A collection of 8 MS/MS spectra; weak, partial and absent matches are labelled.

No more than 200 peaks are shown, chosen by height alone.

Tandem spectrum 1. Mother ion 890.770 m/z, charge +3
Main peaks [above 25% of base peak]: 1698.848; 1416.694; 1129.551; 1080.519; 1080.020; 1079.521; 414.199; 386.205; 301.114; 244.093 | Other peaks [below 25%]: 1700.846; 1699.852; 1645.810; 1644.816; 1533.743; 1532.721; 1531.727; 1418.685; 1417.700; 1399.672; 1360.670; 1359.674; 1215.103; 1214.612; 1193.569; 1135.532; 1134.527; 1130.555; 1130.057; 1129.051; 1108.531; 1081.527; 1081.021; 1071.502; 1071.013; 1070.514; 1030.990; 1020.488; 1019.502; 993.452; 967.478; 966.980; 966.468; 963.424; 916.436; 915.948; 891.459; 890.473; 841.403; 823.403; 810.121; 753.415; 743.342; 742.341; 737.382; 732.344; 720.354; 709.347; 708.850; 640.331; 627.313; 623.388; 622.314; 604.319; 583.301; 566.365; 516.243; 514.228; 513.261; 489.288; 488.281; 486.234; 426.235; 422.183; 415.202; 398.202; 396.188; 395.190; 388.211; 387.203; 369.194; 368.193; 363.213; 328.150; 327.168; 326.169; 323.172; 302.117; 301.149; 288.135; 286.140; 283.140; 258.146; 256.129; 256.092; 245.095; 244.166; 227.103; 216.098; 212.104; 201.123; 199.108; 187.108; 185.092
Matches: {"(cam)-ADGIVPETWIDGPKDTSVEDALER": "fair, 70%"}
Observed mass: 2669.288 Da
Annotated peaks: {"488.281": "y4", "732.344": "y6", "1019.502": "y9", "1134.527": "y10", "1359.674": "y12", "1416.694": "y13", "708.850": "y13++", "1531.727": "y14", "1644.816": "y15", "915.948": "y16++", "966.468": "y17++", "1030.990": "y18++", "1079.521": "y19++", "1129.051": "y20++", "244.093": "b2", "301.114": "b3", "414.199": "b4", "513.261": "b5", "1399.672": "y13-NH3", "1070.514": "y19-H2O++", "396.188": "b4-H2O", "216.098": "a2", "386.205": "a4", "187.108": "internal SV", "199.108": "internal PE-CO", "227.103": "internal PE", "286.140": "internal DGI", "288.135": "internal TW", "326.169": "internal VPE", "328.150": "internal PET", "398.202": "internal DGPK", "514.228": "internal PETW", "516.243": "internal TWID", "627.313": "internal PETWI", "742.341": "internal PETWID", "245.095": "b2 isotope", "302.117": "b3 isotope", "415.202": "b4 isotope", "489.288": "y4 isotope", "709.347": "y13++ isotope", "743.342": "internal PETWID isotope", "1071.013": "y19-H2O++ isotope", "1080.020": "y19++ isotope", "1080.519": "y19++ 2nd isotope", "1081.021": "y19++ 3rd isotope", "1129.551": "y20++ isotope", "1130.057": "y20++ 2nd isotope", "1130.555": "y20++ 3rd isotope", "1135.532": "y10 isotope", "1360.670": "y12 isotope", "1417.700": "y13 isotope", "1532.721": "y14 isotope", "1645.810": "y15 isotope"}

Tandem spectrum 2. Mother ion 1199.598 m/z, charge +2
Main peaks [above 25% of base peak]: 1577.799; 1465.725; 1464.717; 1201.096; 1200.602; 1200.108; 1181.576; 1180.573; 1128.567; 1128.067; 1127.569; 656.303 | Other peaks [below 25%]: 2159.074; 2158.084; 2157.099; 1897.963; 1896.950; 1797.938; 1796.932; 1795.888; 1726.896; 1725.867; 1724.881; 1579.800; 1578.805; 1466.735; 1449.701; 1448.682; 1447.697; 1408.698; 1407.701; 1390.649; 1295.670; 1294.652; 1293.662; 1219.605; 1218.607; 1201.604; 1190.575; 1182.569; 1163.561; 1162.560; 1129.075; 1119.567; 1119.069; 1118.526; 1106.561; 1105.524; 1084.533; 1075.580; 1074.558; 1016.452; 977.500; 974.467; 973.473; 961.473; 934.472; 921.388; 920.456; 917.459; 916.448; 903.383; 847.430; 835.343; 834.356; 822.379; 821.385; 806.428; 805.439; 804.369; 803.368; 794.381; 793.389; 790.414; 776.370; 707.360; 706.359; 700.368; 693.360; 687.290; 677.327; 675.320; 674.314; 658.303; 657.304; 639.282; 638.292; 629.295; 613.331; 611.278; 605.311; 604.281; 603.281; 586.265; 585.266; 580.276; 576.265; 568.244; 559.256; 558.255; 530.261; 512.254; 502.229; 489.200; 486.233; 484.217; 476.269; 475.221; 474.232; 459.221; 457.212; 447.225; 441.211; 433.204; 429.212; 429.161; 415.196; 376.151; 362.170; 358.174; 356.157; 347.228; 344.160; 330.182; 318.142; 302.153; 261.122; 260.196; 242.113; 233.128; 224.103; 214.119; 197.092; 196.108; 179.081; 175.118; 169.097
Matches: {"(cam)-SPPYTAFLGNLPYDVTEESIK": "good, 85%"}
Mods: carbamidomethylation on the N-terminus | Matched intensity: 67% | Observed mass: 2397.181 Da
Annotated peaks: {"260.196": "y2", "347.228": "y3", "476.269": "y4", "605.311": "y5", "706.359": "y6", "805.439": "y7", "920.456": "y8", "1180.573": "y10", "1293.662": "y11", "1407.701": "y12", "1464.717": "y13", "1577.799": "y14", "1724.881": "y15", "1795.888": "y16", "1896.950": "y17", "2157.099": "y19", "1127.569": "y20++", "242.113": "b2", "502.229": "b4", "603.281": "b5", "674.314": "b6", "821.385": "b7", "934.472": "b8", "1105.524": "b10", "1218.607": "b11", "1162.560": "y10-H2O", "1390.649": "y12-NH3", "1447.697": "y13-NH3", "1119.069": "y20-NH3++", "224.103": "b2-H2O", "484.217": "b4-H2O", "585.266": "b5-H2O", "656.303": "b6-H2O", "803.368": "b7-H2O", "916.448": "b8-H2O", "973.473": "b9-H2O", "214.119": "a2", "474.232": "a4", "793.389": "a7", "1190.575": "prec-H2O++", "233.128": "internal PY-CO", "261.122": "internal PY", "344.160": "internal PYT-H2O", "358.174": "internal PPY", "362.170": "internal PYT", "376.151": "internal PYD", "433.204": "internal PYTA", "459.221": "internal PPYT", "475.221": "internal PYDV", "530.261": "internal PPYTA", "576.265": "internal PYDVT", "580.276": "internal PYTAF", "677.327": "internal PPYTAF", "693.360": "internal PYTAFL", "586.265": "b5-H2O isotope", "604.281": "b5 isotope", "657.304": "b6-H2O isotope", "658.303": "b6-H2O 2nd isotope", "675.320": "b6 isotope", "707.360": "y6 isotope", "804.369": "b7-H2O isotope", "1119.567": "y20-NH3++ isotope", "1128.067": "y20++ isotope", "1128.567": "y20++ 2nd isotope", "1129.075": "y20++ 3rd isotope", "1163.561": "y10-H2O isotope", "1181.576": "y10 isotope", "1219.605": "b11 isotope", "1408.698": "y12 isotope", "1465.725": "y13 isotope", "1466.735": "y13 2nd isotope", "1578.805": "y14 isotope", "1579.800": "y14 2nd isotope", "1897.963": "y17 isotope"}

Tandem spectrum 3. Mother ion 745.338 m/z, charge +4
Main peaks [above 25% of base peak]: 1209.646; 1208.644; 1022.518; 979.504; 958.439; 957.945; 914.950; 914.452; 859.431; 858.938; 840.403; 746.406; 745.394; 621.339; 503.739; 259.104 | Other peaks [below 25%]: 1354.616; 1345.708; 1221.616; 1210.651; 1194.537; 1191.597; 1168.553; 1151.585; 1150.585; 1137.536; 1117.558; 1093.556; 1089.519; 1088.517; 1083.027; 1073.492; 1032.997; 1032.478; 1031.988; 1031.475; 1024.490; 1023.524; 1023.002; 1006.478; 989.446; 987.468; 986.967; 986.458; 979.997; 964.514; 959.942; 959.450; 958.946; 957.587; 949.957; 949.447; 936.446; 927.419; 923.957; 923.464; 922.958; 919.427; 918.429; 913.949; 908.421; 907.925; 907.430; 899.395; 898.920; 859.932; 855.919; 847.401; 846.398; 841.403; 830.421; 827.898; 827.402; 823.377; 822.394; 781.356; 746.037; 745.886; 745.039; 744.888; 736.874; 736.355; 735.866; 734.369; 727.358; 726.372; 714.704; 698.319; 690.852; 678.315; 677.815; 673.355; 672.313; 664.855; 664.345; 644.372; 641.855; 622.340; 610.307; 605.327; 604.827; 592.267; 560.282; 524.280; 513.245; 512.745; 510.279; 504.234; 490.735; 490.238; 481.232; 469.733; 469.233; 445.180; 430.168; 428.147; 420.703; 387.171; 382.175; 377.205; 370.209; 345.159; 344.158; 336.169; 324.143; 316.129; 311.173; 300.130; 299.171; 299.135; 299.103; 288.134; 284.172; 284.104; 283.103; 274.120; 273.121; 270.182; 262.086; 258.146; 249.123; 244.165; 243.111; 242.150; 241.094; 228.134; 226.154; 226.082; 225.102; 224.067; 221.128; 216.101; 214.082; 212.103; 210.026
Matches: no reliable match
Observed mass: 2977.323 Da

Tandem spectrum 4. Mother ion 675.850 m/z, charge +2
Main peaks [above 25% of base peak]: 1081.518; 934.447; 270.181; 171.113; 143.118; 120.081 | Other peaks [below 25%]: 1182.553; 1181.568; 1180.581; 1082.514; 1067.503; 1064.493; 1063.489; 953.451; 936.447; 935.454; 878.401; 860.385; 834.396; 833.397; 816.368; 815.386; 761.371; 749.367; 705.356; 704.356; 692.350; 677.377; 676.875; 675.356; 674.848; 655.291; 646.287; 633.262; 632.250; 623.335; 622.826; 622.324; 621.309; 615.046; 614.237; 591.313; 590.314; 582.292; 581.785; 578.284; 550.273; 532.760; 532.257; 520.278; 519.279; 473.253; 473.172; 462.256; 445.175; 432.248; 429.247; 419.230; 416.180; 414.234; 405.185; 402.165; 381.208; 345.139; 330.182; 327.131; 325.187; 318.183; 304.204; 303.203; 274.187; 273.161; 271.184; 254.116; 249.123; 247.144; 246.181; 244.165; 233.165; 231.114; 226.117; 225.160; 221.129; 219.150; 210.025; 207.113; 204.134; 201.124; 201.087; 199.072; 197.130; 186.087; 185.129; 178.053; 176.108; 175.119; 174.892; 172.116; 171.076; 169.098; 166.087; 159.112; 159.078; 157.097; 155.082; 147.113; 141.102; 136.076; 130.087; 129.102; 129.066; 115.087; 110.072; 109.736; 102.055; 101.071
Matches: {"VAVFTENASE(cam)VK": "fair, 75%"}
Observed mass: 1349.685 Da
Annotated peaks: {"147.113": "y1", "246.181": "y2", "432.248": "y3", "519.279": "y4", "590.314": "y5", "704.356": "y6", "833.397": "y7", "934.447": "y8", "1081.518": "y9", "1180.581": "y10", "171.113": "b2", "270.181": "b3", "129.102": "y1-H2O", "130.087": "y1-NH3", "414.234": "y3-H2O", "816.368": "y7-NH3", "532.257": "y9-H2O++", "581.785": "y10-H2O++", "815.386": "b8-NH3", "143.118": "a2", "159.078": "internal AS", "186.087": "internal NA", "219.150": "internal VF-CO", "221.129": "internal FT-CO", "231.114": "internal FT-H2O", "247.144": "internal VF", "249.123": "internal FT", "318.183": "internal AVF", "327.131": "internal TEN-H2O", "345.139": "internal TEN", "402.165": "internal ENAS", "416.180": "internal TENA", "419.230": "internal AVFT", "102.055": "imm. E", "120.081": "imm. F", "172.116": "b2 isotope", "271.184": "b3 isotope", "520.278": "y4 isotope", "532.760": "y9-H2O++ isotope", "582.292": "y10-H2O++ isotope", "591.313": "y5 isotope", "705.356": "y6 isotope", "834.396": "y7 isotope", "935.454": "y8 isotope", "1082.514": "y9 isotope"}

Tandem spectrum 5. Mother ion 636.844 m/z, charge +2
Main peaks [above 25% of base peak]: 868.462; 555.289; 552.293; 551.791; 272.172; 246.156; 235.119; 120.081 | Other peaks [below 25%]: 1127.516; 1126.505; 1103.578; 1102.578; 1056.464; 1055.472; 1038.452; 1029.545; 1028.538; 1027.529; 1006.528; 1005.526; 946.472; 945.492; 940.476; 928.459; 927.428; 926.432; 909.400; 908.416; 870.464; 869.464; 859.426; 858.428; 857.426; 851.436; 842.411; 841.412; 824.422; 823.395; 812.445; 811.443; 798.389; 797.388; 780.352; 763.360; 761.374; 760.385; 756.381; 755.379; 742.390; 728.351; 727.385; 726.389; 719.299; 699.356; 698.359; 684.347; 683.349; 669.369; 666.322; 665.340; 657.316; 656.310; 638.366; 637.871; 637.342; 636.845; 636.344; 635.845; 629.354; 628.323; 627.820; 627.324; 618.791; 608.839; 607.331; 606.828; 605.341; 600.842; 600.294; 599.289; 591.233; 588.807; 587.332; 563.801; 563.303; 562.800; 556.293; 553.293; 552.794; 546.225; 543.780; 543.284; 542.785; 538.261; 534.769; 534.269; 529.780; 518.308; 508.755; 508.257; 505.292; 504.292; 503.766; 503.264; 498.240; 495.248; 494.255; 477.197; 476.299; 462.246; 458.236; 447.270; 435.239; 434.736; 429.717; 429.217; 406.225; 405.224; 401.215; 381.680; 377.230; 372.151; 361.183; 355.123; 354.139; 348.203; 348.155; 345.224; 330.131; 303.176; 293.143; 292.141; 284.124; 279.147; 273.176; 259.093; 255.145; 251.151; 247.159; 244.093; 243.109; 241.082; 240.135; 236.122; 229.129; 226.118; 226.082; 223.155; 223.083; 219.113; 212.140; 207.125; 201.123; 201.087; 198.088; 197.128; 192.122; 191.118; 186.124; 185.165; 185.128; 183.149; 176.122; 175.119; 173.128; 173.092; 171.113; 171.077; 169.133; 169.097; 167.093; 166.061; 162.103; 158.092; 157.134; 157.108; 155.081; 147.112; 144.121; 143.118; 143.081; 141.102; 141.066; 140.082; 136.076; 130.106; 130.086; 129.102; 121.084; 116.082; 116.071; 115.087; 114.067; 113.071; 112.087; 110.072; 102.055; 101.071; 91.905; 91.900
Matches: unknown
Observed mass: 1271.673 Da

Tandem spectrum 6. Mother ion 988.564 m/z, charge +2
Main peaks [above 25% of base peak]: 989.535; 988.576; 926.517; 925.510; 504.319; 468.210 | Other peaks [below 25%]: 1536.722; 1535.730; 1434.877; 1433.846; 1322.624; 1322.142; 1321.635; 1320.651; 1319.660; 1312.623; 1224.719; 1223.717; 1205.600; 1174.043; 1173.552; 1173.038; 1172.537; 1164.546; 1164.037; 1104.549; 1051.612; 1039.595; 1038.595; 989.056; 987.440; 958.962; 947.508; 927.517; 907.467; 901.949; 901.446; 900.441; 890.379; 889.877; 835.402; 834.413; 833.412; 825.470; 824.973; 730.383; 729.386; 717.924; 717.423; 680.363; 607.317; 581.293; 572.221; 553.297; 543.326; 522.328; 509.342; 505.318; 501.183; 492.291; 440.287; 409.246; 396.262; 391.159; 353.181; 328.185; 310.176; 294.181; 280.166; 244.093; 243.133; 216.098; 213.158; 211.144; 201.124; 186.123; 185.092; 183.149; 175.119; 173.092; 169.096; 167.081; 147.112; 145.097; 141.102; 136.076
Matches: {"VLDSGAPIK(cam)IPVGPETLGR": "tentative, 40%"}
Observed mass: 1975.113 Da
Annotated peaks: {"175.119": "y1", "729.386": "y7", "925.510": "y9", "1038.595": "y10", "1223.717": "y11", "1433.846": "y13", "717.423": "y13++", "824.973": "y16++", "213.158": "b2", "328.185": "b3", "1051.612": "b10", "310.176": "b3-H2O", "216.098": "internal SGA", "396.262": "internal PIK(cam)", "509.342": "internal PIK(cam)I", "581.293": "internal PVGPET", "717.924": "y13++ isotope", "730.383": "y7 isotope", "825.470": "y16++ isotope", "926.517": "y9 isotope", "927.517": "y9 2nd isotope", "1039.595": "y10 isotope", "1224.719": "y11 isotope"}

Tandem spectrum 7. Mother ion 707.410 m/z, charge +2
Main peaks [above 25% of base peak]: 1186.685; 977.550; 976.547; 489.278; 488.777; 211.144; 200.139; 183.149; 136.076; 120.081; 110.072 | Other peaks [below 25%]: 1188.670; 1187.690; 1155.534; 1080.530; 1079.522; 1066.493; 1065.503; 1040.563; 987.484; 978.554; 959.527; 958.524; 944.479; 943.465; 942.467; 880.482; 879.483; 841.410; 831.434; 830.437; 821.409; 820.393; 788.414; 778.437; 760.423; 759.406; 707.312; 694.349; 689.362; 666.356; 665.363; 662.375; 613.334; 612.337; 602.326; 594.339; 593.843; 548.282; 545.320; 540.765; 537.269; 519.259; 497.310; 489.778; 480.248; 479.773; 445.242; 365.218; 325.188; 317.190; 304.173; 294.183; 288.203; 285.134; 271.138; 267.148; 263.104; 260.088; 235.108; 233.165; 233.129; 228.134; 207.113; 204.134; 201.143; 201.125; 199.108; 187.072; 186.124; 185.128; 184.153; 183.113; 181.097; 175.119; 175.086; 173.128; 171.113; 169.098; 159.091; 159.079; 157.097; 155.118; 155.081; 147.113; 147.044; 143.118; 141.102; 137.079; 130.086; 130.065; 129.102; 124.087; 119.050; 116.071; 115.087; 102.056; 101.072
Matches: {"NIPIPTLKD(cam)FAK": "tentative, 50%", "NIPIPTLK(cam)DFAK": "speculative, 20%"}
Observed mass: 1412.805 Da
Annotated peaks for the first candidate: {"147.113": "y1", "365.218": "y3", "537.269": "y4", "665.363": "y5", "976.547": "y8", "488.777": "y8++", "545.320": "y9++", "1186.685": "y10", "593.843": "y10++", "228.134": "b2", "325.188": "b3", "129.102": "y1-H2O", "130.086": "y1-NH3", "201.125": "y2-NH3", "519.259": "y4-H2O", "479.773": "y8-H2O++", "200.139": "a2", "171.113": "internal PT-CO", "181.097": "internal PT-H2O", "183.149": "internal IP-CO", "199.108": "internal PT", "211.144": "internal IP", "612.337": "internal PTLKD(cam)", "759.406": "internal PTLKD(cam)F", "120.081": "imm. F", "184.153": "internal IP-CO isotope", "201.143": "a2 isotope", "489.278": "y8++ isotope", "489.778": "y8++ 2nd isotope", "977.550": "y8 isotope", "978.554": "y8 2nd isotope", "1187.690": "y10 isotope"}

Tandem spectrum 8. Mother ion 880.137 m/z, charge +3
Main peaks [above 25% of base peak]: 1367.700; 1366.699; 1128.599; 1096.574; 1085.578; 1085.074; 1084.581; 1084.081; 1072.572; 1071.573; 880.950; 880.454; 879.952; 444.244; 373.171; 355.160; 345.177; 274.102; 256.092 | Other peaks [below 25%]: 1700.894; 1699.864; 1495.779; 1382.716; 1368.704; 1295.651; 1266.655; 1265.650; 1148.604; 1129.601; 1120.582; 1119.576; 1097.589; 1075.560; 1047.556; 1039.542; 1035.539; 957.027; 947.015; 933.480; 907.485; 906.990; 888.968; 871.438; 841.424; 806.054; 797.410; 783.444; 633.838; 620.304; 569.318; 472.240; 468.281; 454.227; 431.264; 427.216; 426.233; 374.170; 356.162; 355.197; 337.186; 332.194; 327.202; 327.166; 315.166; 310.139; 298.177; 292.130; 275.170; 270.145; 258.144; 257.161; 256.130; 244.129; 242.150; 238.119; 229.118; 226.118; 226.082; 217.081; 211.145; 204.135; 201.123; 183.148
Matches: none found
Observed mass: 2637.389 Da

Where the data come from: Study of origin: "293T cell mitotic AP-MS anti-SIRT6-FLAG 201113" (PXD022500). The sample was sourced from Homo sapiens. Sample conditions: strain: HEK293T; material: cells; treatment: paclitaxel (mitotic arrest); time: mitosis; medium: DMEM with 10% fetal bovine serum; extract: anti-FLAG immunoprecipitation, in-gel digest. The digesting enzyme was trypsin. Mass spectrometer Q Exactive HF, fragmentation HCD.